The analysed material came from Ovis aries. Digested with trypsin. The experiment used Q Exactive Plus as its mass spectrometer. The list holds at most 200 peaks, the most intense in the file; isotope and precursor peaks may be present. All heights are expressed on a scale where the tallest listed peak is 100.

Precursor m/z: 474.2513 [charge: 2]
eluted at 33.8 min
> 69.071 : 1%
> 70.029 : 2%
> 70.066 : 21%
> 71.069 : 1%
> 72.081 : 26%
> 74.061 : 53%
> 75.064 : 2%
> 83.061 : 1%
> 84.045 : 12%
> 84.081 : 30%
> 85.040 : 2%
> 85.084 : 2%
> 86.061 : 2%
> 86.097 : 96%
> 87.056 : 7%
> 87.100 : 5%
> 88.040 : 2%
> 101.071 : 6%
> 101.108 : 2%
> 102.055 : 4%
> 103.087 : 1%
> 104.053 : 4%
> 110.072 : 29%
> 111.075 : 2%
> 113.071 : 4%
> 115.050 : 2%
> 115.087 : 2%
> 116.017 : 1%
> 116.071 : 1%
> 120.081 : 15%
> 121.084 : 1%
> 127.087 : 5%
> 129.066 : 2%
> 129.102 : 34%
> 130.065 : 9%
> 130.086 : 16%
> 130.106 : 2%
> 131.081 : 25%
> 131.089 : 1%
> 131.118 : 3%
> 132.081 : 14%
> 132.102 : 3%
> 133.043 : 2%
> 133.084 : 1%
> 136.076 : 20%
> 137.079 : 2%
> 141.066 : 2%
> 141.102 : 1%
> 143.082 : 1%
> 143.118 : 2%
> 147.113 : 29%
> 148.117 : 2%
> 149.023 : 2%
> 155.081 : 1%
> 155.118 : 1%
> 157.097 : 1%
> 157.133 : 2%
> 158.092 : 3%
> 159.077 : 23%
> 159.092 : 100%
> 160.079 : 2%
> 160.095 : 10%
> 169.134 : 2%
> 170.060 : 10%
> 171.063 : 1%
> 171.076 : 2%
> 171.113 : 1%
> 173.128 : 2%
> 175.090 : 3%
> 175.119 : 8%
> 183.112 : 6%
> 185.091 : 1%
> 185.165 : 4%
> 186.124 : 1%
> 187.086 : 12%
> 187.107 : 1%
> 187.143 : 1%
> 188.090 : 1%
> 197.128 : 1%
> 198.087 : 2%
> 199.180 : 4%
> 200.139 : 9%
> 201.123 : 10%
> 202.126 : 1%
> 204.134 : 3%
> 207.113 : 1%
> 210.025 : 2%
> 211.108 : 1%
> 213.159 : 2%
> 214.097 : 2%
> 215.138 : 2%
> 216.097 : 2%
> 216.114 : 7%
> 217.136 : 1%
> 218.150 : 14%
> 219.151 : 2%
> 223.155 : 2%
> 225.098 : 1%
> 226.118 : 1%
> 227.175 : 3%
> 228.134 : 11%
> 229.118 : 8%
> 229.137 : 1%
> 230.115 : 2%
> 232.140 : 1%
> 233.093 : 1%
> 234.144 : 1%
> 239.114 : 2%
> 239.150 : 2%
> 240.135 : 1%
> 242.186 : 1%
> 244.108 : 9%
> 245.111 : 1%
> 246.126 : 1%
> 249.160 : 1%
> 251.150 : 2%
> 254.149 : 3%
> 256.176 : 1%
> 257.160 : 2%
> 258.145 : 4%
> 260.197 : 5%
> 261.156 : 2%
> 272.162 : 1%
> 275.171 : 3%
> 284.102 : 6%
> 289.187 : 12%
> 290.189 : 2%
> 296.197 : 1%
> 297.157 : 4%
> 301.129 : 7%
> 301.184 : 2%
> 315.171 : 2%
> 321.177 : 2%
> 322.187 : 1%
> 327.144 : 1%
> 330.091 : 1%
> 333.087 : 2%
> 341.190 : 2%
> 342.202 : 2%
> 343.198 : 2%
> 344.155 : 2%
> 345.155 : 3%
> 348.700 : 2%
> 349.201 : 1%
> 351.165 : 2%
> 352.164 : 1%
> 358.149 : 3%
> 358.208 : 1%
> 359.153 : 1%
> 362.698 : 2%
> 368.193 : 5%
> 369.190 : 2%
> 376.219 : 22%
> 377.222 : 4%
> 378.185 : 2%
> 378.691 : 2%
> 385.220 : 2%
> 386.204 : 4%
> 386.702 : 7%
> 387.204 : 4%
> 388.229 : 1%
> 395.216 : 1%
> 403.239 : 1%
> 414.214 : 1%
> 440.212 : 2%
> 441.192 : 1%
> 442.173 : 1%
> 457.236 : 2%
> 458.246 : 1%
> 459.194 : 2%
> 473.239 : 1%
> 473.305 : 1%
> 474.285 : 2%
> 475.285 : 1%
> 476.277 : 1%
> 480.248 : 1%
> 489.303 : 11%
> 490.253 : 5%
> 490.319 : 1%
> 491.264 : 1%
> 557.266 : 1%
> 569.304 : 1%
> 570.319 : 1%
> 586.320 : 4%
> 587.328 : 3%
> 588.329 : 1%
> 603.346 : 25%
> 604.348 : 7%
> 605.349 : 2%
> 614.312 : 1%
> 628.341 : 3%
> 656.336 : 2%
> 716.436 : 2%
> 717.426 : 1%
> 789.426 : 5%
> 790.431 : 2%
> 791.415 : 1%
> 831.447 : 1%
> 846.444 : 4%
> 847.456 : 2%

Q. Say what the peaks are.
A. 147.113 [y1 +K]; 218.150 [y2 +A]; 289.187 [y3 +A]; 376.219 [y4 +S]; 489.303 [y5 +L]; 603.346 [y6 +N]; 789.426 [y7 +W]; 395.216 [y7++]; 846.444 [y8 +G]; 159.077 [b2 +TG]; 345.155 [b3 +W]; 459.194 [b4 +N]; 129.102 [y1-H2O]; 130.086 [y1-NH3]; 200.139 [y2-H2O]; 201.123 [y2-NH3]; 272.162 [y3-NH3]; 358.208 [y4-H2O]; 586.320 [y6-NH3]; 386.702 [y7-NH3++]; 141.066 [b2-H2O]; 327.144 [b3-H2O]; 441.192 [b4-H2O]; 442.173 [b4-NH3]; 74.061 [a1]; 131.081 [a2]; 115.087 [int AA-CO]; 143.082 [int AA]; 216.114 [int GW-CO]; 228.134 [int NL]; 230.115 [int SAA]; 244.108 [int GW]; 301.129 [int WN]; 343.198 [int LSAA]; 358.149 [int GWN]; 386.204 [int NLSA]; 414.214 [int WNL]; 84.081 [immonium K-NH3]; 86.097 [immonium L/I]; 87.056 [immonium N]; 101.108 [immonium K]; 159.092 [immonium W]; 75.064 [a1 13C]; 85.084 [immonium K-NH3 13C]; 87.100 [immonium L/I 13C]; 130.106 [y1-H2O 13C]; 131.089 [y1-NH3 13C]; 148.117 [y1 13C]; 160.079 [b2 13C]; 160.095 [immonium W 13C]; 202.126 [y2-NH3 13C]; 219.151 [y2 13C]; 229.137 [int NL 13C]; 245.111 [int GW 13C]; 290.189 [y3 13C]; 359.153 [int GWN 13C]; 377.222 [y4 13C]; 387.204 [y7-NH3++ 13C]; 587.328 [y6-NH3 13C]; 588.329 [y6-NH3 13C2]; 604.348 [y6 13C]; 605.349 [y6 13C2]; 790.431 [y7 13C]

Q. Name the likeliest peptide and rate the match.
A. TGWNLSAAK, probability 99%

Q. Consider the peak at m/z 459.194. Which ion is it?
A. At m/z 459.194 the ion is b4, which denotes the first 4 residues (TGWN), charge 1+.